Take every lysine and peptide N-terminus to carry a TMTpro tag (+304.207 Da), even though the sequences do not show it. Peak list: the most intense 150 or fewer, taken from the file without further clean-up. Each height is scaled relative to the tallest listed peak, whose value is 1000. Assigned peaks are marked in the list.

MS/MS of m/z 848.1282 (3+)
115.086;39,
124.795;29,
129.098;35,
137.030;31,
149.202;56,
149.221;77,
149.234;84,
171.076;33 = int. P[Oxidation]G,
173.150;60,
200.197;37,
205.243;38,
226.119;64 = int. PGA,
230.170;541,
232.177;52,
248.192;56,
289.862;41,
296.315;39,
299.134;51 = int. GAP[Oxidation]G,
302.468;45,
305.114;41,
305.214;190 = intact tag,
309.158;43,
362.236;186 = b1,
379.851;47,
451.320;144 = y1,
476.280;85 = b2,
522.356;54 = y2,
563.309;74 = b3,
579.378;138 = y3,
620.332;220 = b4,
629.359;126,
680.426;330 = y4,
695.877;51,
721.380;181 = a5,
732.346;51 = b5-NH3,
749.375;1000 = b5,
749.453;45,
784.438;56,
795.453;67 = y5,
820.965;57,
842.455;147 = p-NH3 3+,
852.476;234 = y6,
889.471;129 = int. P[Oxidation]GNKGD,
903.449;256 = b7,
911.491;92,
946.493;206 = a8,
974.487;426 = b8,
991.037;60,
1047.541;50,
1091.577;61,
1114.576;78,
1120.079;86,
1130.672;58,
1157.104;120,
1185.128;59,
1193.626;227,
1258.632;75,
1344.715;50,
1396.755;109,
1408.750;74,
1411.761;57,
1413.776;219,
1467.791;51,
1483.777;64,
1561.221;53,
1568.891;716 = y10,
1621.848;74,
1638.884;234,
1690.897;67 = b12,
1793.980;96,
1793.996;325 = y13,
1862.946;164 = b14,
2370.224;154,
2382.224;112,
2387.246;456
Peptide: GNSGEPGAP[Oxidation]GNKGDTGAK [likely]
Precursor neutral mass: 2541.363 Da

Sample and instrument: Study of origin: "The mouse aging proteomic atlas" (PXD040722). Sample from Mus musculus. Sample details: strain: C57BL/6J; genotype: wild type; mixed in run: ages 6, 15, 24 and 30 months. The protease used was trypsin. The instrument in this experiment was Orbitrap Fusion Lumos.